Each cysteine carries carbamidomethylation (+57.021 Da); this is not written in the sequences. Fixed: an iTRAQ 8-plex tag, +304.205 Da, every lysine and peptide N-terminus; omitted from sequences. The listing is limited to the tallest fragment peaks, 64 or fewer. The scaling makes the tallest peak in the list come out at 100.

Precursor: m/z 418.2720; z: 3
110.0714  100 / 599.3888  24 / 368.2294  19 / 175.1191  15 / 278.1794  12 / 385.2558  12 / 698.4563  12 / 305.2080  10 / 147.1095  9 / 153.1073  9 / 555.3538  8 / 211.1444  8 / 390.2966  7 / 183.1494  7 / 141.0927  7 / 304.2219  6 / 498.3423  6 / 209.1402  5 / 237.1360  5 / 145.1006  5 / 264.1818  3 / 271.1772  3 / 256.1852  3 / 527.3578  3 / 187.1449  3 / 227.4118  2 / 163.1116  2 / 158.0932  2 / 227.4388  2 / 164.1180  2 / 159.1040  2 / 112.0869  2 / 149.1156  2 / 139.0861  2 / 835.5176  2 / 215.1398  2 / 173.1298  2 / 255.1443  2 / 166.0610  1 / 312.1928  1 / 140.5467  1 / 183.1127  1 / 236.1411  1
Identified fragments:
175.1191 → y1
385.2558 → y3
498.3423 → y4
599.3888 → y5
698.4563 → y6
835.5176 → y7
555.3538 → b2
278.1794 → b2(2+)
158.0932 → y1-NH3
271.1772 → y2-NH3
368.2294 → y3-NH3
390.2966 → a1
527.3578 → a2
183.1494 → int LP-CO
187.1449 → int TL-CO
209.1402 → int HV-CO
211.1444 → int LP
215.1398 → int TL
237.1360 → int HV
312.1928 → int TLP
110.0714 → H immonium
112.0869 → R-NH3 immonium
Candidate: IHVTLPLR
Confidence: firm, 99%
Modified residues: only the fixed ones | Error: -2.3 ppm | Explained intensity: 77% | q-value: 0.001 | Measured neutral mass: 1251.794 Da | Order taken from the database: P6-L7

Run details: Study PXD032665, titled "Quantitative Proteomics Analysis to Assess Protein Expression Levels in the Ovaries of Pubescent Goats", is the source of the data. organism=Capra hircus. Sample details: strain: Anhui white goat; material: ovary; itraq mix: prepubertal and pubertal ovaries. Digest: trypsin. Acquisition instrument: Q Exactive HF.